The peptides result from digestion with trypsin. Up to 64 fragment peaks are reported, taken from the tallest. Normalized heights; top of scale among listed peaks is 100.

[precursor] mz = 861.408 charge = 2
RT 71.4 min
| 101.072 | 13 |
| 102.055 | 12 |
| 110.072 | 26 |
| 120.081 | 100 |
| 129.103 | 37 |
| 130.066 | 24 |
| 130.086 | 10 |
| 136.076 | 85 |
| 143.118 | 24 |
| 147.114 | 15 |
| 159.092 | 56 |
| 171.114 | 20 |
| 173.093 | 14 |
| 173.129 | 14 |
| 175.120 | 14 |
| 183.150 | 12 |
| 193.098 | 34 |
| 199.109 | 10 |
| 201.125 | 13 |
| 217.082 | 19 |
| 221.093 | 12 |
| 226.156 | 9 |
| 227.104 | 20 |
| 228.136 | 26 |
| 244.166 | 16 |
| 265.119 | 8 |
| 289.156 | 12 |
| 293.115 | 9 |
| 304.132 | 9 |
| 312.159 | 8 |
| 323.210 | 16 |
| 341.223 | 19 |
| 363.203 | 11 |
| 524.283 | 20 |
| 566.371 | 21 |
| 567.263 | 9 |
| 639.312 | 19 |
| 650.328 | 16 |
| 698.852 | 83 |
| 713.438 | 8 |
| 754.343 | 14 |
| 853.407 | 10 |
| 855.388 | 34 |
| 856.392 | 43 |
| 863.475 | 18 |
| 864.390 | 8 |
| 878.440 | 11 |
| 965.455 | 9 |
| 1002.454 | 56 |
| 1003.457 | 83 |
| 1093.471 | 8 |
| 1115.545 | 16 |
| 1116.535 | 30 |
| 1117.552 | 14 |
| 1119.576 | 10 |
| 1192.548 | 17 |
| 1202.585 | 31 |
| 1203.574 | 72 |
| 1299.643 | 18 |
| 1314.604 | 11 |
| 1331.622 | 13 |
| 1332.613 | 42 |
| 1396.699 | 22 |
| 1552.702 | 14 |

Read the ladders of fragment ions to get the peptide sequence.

Since the precursor at m/z 861.408 has charge 2+, its neutral mass is 1720.801 Da.

y ions: C-terminus first, starting mass water plus a proton (19.018):
y1 175.120: +156.102 = R
y? 524.283: +349.163 = an unread stretch
y? 639.312: +115.029 = D
y? 754.343: +115.031 = D
y? 855.388: +101.045 = T
y? 1002.454: +147.066 = F
y? 1115.545: +113.091 = L/I
y? 1202.585: +87.040 = S
y? 1331.622: +129.037 = E
From the last y ion to the intact peptide (MH+): 390.19 = an unread stretch

b fragments, read from the N-terminus, starting with one proton (1.007):
b2 171.114: +170.107 = perhaps A + V, or G + L/I (order unknown)
b3 228.136: +57.022 = G

Joining the ladders at b 228.136 and y 1331.622: 163.06 = Y

What the steps support is [170.107 Da]GYESLFTDD[349.163 Da]R; they leave the rest open. Read L as L or I.

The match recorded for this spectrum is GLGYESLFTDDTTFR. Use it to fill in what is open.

170.107 = GL (calculated 170.106)
349.163 = TTF (calculated 349.164)
The peptide's calculated mass is 1720.794 Da.

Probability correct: 0.99
Labelled peaks:
102.055,imm E
120.081,imm F
136.076,imm Y
143.118,a2
171.114,b2
175.120,y1
228.136,b3
524.283,y4
639.312,y5
754.343,y6
855.388,y7
1002.454,y8
1115.545,y9
1202.585,y10
1314.604,y11-NH3
1331.622,y11